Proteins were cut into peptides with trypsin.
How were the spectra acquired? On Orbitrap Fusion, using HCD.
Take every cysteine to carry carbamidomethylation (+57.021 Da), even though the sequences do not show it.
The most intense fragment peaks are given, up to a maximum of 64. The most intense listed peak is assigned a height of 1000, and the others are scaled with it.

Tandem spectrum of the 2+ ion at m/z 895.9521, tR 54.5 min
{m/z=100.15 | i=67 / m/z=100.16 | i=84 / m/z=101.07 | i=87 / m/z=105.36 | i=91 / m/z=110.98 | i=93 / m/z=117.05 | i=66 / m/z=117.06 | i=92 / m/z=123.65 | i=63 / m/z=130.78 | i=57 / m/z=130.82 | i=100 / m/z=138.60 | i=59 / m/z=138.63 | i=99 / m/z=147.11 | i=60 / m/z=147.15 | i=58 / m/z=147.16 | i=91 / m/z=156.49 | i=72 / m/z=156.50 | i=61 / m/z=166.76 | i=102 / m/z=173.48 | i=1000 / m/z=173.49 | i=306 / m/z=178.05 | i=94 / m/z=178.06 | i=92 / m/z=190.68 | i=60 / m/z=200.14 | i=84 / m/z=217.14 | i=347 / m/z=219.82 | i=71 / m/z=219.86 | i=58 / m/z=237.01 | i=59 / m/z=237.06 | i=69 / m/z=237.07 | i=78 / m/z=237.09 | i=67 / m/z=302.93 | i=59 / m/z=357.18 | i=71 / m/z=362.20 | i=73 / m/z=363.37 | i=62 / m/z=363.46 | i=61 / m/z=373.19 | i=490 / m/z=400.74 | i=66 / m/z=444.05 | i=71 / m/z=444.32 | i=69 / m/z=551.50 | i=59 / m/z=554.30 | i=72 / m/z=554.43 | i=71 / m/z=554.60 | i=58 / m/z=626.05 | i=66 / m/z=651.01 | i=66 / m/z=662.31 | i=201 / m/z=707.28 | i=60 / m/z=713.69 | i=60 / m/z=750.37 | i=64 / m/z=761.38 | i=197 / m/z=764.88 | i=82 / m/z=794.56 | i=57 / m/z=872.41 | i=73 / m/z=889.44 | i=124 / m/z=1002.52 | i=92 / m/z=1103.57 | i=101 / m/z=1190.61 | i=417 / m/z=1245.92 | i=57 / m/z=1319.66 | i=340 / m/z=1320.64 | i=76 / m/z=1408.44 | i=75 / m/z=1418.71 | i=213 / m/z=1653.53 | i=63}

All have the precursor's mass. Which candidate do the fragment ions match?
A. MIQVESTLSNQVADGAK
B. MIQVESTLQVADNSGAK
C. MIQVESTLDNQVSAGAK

Result: B, MIQVESTLQVADNSGAK. Matching the b and y ions to the spectrum gives 8 for A, 11 for B and 8 for C.

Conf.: near certain, 99%
Explained peaks: 101.07 (imm(Q)), 147.11 (y1+), 200.14 (y2-H2O+), 217.14 (a2+), 357.18 (int(QVE)), 362.20 (y4+), 373.19 (b3+), 662.31 (y7+), 761.38 (y8+), 764.88 (y15-H2O++), 872.41 (y9-NH3+), 889.44 (y9+), 1002.52 (y10+), 1103.57 (y11+), 1190.61 (y12+), 1319.66 (y13+), 1418.71 (y14+)